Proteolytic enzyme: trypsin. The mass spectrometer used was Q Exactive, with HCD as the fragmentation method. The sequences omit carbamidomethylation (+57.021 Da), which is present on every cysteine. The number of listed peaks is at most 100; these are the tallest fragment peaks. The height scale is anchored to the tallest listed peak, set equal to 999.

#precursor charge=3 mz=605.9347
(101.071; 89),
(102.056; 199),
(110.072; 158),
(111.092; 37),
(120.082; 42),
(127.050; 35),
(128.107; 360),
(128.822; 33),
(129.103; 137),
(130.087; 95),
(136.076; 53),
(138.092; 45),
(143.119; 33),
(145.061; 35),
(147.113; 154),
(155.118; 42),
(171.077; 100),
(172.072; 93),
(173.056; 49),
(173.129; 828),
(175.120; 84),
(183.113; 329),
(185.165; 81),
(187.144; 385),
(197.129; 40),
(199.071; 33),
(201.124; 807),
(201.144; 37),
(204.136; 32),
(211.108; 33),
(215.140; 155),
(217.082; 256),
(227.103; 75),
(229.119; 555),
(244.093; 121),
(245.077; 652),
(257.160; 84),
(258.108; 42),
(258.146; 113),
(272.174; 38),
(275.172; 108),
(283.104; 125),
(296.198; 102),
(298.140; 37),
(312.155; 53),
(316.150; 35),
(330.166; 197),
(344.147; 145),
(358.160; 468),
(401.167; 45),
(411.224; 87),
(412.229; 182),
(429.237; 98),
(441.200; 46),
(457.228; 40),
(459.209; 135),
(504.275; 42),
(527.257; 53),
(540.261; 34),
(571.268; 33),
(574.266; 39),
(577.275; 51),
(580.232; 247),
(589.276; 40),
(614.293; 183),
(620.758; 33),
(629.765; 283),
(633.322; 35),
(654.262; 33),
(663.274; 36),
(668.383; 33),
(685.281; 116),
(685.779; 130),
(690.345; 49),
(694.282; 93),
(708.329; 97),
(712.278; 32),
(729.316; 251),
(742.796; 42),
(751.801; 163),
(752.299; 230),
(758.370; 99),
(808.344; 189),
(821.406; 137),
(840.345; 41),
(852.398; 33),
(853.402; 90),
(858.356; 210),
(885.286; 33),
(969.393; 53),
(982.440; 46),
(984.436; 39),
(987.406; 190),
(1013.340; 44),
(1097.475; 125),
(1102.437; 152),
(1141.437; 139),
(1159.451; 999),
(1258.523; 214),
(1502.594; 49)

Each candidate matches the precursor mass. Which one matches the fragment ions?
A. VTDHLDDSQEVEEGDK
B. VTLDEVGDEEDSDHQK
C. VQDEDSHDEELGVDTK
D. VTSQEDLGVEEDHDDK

The answer is VTLDEVGDEEDSDHQK, option B.

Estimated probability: 99%
Labelled peaks:
101.071	imm(Q)
102.056	imm(E)
110.072	imm(H)
129.103	y1-18
130.087	y1-17
138.092	y2^2
145.061	internal GD-28
147.113	y1
173.056	internal GD
173.129	a2
183.113	b2-18
187.144	internal TL-28
197.129	internal TL-18
201.124	b2
215.140	internal TL
217.082	internal DE-28
229.119	internal LD
245.077	internal DE
257.160	y2-18
258.146	y2-17
275.172	y2
296.198	b3-18
312.155	internal TLD-18
330.166	internal TLD
344.147	internal DEV
358.160	internal LDE
401.167	internal DEVG
411.224	b4-18
412.229	y3
429.237	b4
457.228	internal LDEV
459.209	internal TLDE
527.257	y4
540.261	b5-18
580.232	y10^2
614.293	y5
620.758	y11-18^2
629.765	y11^2
685.281	y12-18^2
685.779	y12-17^2
694.282	y12^2
729.316	y6
742.796	y13-18^2
751.801	y13^2
752.299	y13^2 13C
808.344	y14^2
840.345	y7-18
858.356	y7
969.393	y8-18
987.406	y8
1102.437	y9
1141.437	y10-18
1159.451	y10
1258.523	y11
1502.594	y13